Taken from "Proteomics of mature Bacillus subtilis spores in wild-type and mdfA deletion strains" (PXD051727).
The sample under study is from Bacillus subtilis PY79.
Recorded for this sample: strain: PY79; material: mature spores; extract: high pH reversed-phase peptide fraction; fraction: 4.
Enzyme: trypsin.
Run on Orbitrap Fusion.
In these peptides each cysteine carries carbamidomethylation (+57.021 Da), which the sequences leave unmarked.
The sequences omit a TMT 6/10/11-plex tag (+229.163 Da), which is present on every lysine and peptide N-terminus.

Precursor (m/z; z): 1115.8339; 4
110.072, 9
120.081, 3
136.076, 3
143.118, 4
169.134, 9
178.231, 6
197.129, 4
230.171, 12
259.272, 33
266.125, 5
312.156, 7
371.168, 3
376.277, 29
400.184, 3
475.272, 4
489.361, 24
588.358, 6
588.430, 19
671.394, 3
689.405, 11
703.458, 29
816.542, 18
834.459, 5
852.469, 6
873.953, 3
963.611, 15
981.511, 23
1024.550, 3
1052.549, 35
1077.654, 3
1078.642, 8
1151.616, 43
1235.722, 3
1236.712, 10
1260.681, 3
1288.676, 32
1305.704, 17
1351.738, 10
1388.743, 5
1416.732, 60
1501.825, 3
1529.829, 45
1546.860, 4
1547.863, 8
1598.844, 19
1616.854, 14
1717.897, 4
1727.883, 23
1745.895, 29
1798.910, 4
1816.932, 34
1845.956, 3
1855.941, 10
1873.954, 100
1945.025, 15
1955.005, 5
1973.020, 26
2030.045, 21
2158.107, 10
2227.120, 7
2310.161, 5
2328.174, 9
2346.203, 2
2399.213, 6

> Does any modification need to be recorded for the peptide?
No.

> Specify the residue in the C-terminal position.
Lysine [K].

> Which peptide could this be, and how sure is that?
SGTLTYEAVHQLSEAGVGQSTAVGIGGDPVNGTNFIDVLK (90%)

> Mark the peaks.
110.072 -> immonium H; 120.081 -> immonium F; 136.076 -> immonium Y; 169.134 -> int PV-CO; 197.129 -> int PV; 230.171 -> whole tag; 266.125 -> int HQ; 312.156 -> int DPV; 376.277 -> y(1); 475.272 -> b(3); 489.361 -> y(2); 588.358 -> b(4); 588.430 -> y(3); 671.394 -> b(5)-H2O; 689.405 -> b(5); 703.458 -> y(4); 816.542 -> y(5); 834.459 -> b(6)-H2O; 852.469 -> b(6); 963.611 -> y(6); 981.511 -> b(7); 1024.550 -> a(8); 1052.549 -> b(8); 1077.654 -> y(7); 1151.616 -> b(9); 1235.722 -> y(9); 1260.681 -> a(10); 1288.676 -> b(10); 1388.743 -> a(11); 1416.732 -> b(11); 1501.825 -> a(12); 1529.829 -> b(12); 1598.844 -> b(13)-H2O; 1616.854 -> b(13); 1717.897 -> a(14); 1727.883 -> b(14)-H2O; 1745.895 -> b(14); 1798.910 -> b(15)-H2O; 1816.932 -> b(15); 1845.956 -> a(16); 1855.941 -> b(16)-H2O; 1873.954 -> b(16); 1945.025 -> a(17); 1955.005 -> b(17)-H2O; 1973.020 -> b(17); 2030.045 -> b(18); 2158.107 -> b(19); 2227.120 -> b(20)-H2O; 2328.174 -> b(21)-H2O; 2346.203 -> b(21); 2399.213 -> b(22)-H2O

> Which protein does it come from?
Succinate--CoA ligase [ADP-forming] subunit alpha (sucD, P80865), residues 154 to 193.

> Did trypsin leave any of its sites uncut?
Missed sites: 0.

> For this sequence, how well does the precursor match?
Calculated m/z 1115.8392 implies an error of -4.7 ppm.